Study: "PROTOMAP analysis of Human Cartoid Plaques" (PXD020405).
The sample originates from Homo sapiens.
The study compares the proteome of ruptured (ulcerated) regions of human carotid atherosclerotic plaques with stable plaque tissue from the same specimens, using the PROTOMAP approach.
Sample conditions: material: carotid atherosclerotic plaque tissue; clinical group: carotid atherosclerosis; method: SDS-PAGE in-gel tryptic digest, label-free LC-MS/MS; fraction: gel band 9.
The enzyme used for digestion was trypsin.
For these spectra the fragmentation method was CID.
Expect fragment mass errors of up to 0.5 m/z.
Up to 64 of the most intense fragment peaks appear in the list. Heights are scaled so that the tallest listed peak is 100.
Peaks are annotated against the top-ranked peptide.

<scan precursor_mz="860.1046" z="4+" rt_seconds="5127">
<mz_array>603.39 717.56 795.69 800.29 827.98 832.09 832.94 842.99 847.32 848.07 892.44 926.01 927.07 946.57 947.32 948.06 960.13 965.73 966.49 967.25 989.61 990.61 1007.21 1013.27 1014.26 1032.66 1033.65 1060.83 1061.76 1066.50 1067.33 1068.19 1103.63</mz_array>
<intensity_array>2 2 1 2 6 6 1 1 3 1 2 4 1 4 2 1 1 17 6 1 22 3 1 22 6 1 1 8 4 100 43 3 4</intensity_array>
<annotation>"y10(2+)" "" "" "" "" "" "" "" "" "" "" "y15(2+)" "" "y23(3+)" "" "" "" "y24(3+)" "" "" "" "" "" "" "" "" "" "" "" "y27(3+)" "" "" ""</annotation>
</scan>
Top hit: IQC(cam)AAGYEQSEHNVC(pam)QDIDEC(cam)TAGTHNC(cam)R, probability 0.30